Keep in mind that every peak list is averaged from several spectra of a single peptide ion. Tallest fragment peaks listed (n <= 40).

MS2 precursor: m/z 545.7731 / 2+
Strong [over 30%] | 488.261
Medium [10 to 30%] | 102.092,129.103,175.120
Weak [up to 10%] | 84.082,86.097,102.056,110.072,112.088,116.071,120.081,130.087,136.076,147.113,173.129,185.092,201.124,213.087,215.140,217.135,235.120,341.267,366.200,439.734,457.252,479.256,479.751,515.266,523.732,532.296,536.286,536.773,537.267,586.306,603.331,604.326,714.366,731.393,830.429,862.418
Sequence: DPFGAASGGRR
Match probability: 99%
Alternative assignments: -
Chemical formula: C45H71N17O15
Explained intensity: 61%
Bond coverage: 6 of 10
Protein: 2-dehydro-3-deoxyphosphooctonate aldolase (kdsA, P0A715)
Order taken from the database: G4-A5, S7-R10
Fragment ions:
| m/z | ion |
|---|---|
| 112.088 | immonium R-NH3 |
| 120.081 | immonium F |
| 175.120 | y1 |
| 185.092 | a2 |
| 213.087 | b2 |
| 366.200 | y8 2+ |
| 439.734 | y9 2+ |
| 479.256 | y10-H2O 2+ |
| 479.751 | y10-NH3 2+ |
| 488.261 | y10 2+ |
| 515.266 | y5-NH3 |
| 532.296 | y5 |
| 536.773 | p-H2O 2+ |
| 537.267 | p-H2O 2+ 13C |
| 586.306 | y6-NH3 |
| 603.331 | y6 |
| 714.366 | y8-NH3 |
| 731.393 | y8 |

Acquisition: Biological source: Escherichia coli. Fragmentation: HCD.